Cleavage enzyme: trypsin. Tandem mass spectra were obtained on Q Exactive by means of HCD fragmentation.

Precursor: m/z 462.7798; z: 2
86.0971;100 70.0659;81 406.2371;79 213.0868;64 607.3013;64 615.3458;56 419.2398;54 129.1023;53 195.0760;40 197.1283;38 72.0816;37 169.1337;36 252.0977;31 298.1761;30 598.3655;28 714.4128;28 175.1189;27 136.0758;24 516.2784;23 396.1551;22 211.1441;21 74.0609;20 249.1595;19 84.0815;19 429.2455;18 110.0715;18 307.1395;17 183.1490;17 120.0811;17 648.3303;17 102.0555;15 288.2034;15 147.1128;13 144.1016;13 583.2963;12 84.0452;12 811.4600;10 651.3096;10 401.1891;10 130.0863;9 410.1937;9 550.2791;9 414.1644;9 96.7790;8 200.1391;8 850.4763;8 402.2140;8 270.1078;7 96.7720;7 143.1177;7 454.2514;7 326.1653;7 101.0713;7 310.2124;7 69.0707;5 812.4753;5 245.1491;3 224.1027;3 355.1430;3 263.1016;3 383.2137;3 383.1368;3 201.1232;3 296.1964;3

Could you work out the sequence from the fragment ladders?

The precursor's neutral mass is 923.545 Da, given m/z 462.7798 and charge 2+.

y ions: C-terminus first, starting mass water plus a proton (19.018):
y1 147.1128: +128.0950 = K
y? 429.2455: +282.1327 = an open gap
y? 516.2784: +87.0329 = S
y? 615.3458: +99.0674 = V
y? 714.4128: +99.0670 = V
y? 811.4600: +97.0472 = P
From the end of the y ladder to the whole peptide (MH+): 113.09 = L/I

b ladder (N-terminus first), start = proton (1.007):
b2 211.1441: +210.1368 = a gap that may be L/I + P (this step gives no order)
b3 310.2124: +99.0683 = V

These steps get as far as LPVVS[282.1327 Da]K, leaving the gaps open. Any L could be I.

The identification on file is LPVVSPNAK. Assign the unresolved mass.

- PNA: calculated 282.133, observed 282.1327
Total: 923.544 Da calculated, 923.545 Da from the precursor.

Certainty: 0.99
Peak annotations: {"70.07": "Imm-P", "72.08": "Imm-V", "84.08": "Imm-K-NH3", "86.10": "Imm-L/I", "129.10": "y1-H2O", "130.09": "y1-NH3", "147.11": "y1", "183.15": "a2", "200.14": "y2-H2O", "201.12": "y2-NH3", "211.14": "b2", "296.20": "internal PVV", "310.21": "b3", "406.24": "y8 2+", "429.25": "y4", "516.28": "y5", "615.35": "y6", "714.41": "y7", "811.46": "y8"}